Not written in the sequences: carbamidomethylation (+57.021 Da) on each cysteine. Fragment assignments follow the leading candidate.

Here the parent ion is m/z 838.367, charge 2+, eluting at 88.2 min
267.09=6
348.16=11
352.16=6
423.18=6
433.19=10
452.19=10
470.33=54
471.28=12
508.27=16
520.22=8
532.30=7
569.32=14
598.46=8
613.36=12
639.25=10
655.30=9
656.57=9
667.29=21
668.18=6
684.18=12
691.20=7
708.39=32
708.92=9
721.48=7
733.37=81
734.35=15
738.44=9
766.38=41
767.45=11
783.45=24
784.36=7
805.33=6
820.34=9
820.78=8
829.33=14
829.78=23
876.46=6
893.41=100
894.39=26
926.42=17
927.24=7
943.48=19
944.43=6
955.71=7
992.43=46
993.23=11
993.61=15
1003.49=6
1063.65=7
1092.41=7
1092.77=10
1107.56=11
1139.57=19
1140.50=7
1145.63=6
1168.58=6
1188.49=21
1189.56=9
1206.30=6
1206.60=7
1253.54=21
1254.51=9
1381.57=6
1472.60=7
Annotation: y4 (348.16), y5 +C (508.27), y7 +PQ (733.37), y8 +C (893.41), y9 +V (992.43), y10 +F (1139.57), y11 +N (1253.54), y13 +GA (1381.57), b3 +FFG (352.16), b4 +A (423.18), b7 +NFV (783.45), b8 +C (943.48), b10 +PQ (1168.58), b13 +CGS (1472.60), y8-NH3 (876.46), b5-NH3 (520.22), b6-NH3 (667.29), b7-NH3 (766.38), b8-NH3 (926.42), a2 (267.09), parent-H2O^2 (829.33), b6-NH3 iso1 (668.18), y7 iso1 (734.35), b7-NH3 iso1 (767.45), b7 iso1 (784.36), y8 iso1 (894.39), b8-NH3 iso1 (927.24), b8 iso1 (944.43), y10 iso1 (1140.50), y11 iso1 (1254.51)
ID: FFGANFVCPQCGSGK, confident
PTMs: only the fixed ones
Elemental formula: C74H106N20O21S2
Calculated monoisotopic mass: 1674.7283 Da
Bonds covered: 10 of 14
Observed mass: 1674.719 Da
Residues the ladder does not order: P9-Q10, G12-S13, G14-K15

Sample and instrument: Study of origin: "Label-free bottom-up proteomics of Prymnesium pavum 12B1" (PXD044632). The biological material was derived from Prymnesium parvum. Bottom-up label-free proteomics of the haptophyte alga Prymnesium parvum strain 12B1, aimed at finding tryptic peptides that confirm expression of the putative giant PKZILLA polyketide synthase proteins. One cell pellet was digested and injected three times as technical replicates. Recorded for this sample: strain: 12B1; material: lyophilized cell pellet; extract: tryptic peptides (urea/SDS lysate). Protease for the digest: trypsin. How were the spectra acquired? On Orbitrap Fusion, using CID. Fragments were measured at unit resolution, so match them within 0.5 m/z.